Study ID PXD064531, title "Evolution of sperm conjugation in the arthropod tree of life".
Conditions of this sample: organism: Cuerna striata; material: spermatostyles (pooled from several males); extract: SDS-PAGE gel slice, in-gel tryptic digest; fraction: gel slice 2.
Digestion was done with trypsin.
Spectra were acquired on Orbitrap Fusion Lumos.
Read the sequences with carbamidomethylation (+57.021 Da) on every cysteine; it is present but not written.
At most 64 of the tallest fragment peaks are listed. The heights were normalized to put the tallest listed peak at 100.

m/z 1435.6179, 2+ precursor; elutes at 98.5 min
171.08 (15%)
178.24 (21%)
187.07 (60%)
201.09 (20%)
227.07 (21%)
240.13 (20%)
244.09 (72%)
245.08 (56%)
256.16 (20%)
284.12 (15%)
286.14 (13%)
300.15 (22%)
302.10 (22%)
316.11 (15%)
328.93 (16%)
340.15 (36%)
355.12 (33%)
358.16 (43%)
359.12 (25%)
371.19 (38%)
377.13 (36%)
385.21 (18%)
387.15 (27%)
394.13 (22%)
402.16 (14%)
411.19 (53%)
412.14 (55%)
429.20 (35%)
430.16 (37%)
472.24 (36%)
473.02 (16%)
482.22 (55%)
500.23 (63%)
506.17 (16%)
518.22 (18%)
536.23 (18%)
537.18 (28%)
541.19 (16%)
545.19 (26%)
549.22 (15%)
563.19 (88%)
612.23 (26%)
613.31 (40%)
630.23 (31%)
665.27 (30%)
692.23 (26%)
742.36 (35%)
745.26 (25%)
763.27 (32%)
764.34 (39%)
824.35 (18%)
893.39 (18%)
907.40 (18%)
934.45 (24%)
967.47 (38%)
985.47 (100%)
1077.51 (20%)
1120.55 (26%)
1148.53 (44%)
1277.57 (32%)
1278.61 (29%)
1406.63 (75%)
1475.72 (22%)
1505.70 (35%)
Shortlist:
#1 EDLAALEKDYEEVGLDSTEAEGEGGED | 0.99
Modified residues: none
Elemental formula: C118H180N28O55
Monoisotopic mass: 2869.2149 Da
Backbone bonds with an ion: 16 of 26
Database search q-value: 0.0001
Neutral mass: 2869.221 Da
Fragment ions: 377.13 = y4; 506.17 = y5; 563.19 = y6; 692.23 = y7; 763.27 = y8; 245.08 = b2; 358.16 = b3; 429.20 = b4; 500.23 = b5; 613.31 = b6; 742.36 = b7; 985.47 = b9; 1148.53 = b10; 1277.57 = b11; 1406.63 = b12; 1505.70 = b13; 302.10 = y3-H2O; 359.12 = y4-H2O; 545.19 = y6-H2O; 745.26 = y8-H2O; 227.07 = b2-H2O; 340.15 = b3-H2O; 411.19 = b4-H2O; 482.22 = b5-H2O; 967.47 = b9-H2O; 472.24 = a5; 1120.55 = a10; 187.07 = int(EG); 201.09 = int(EA); 244.09 = int(GEG); 256.16 = int(LAA); 286.14 = int(EVG); 300.15 = int(DLA); 316.11 = int(EGE); 371.19 = int(DLAA); 385.21 = int(AALE); 387.15 = int(EAEG); 536.23 = int(EKDY); 537.18 = int(DYEE)